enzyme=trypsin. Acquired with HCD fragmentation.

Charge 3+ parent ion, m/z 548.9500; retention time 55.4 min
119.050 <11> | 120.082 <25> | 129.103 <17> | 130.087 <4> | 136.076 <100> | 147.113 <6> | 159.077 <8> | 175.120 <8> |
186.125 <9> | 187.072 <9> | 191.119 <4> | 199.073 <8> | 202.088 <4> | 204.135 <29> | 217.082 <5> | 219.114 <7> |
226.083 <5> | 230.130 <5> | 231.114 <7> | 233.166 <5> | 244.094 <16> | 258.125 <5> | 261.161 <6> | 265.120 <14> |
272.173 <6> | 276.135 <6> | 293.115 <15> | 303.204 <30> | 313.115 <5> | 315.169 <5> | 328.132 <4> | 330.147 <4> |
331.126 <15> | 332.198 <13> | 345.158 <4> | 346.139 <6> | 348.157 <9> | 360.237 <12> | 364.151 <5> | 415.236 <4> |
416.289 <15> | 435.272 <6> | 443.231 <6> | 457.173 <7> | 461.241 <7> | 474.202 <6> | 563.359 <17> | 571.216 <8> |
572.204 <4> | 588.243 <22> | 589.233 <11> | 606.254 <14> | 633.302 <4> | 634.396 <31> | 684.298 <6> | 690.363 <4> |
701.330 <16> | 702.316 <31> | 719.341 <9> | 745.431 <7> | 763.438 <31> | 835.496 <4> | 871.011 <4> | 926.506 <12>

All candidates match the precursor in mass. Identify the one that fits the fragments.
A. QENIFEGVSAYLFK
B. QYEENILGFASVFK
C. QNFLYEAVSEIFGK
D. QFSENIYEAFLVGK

The peptide is QFSENIYEAFLVGK (D).

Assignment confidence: 99%
Annotated peaks: 120.082 -> imm. F, 129.103 -> y1-H2O, 130.087 -> y1-NH3, 136.076 -> imm. Y, 147.113 -> y1, 186.125 -> y2-H2O, 191.119 -> int. AF-CO, 199.073 -> int. SE-H2O, 204.135 -> y2, 217.082 -> int. SE, 219.114 -> int. AF, 226.083 -> int. EN-H2O, 233.166 -> int. FL-CO, 244.094 -> int. EN, 258.125 -> b2-H2O, 261.161 -> int. FL, 265.120 -> int. YE-CO, 276.135 -> b2, 293.115 -> int. YE, 303.204 -> y3, 313.115 -> int. SEN-H2O, 330.147 -> int. EAF-H2O, 331.126 -> int. SEN, 332.198 -> int. AFL, 345.158 -> b3-H2O, 346.139 -> b3-NH3, 348.157 -> int. EAF, 364.151 -> int. FSE, 416.289 -> y4, 461.241 -> int. EAFL, 474.202 -> b4-H2O, 563.359 -> y5, 588.243 -> b5-H2O, 589.233 -> b5-NH3, 606.254 -> b5, 634.396 -> y6, 701.330 -> b6-H2O, 702.316 -> b6-NH3, 719.341 -> b6, 745.431 -> y7-H2O, 763.438 -> y7, 926.506 -> y8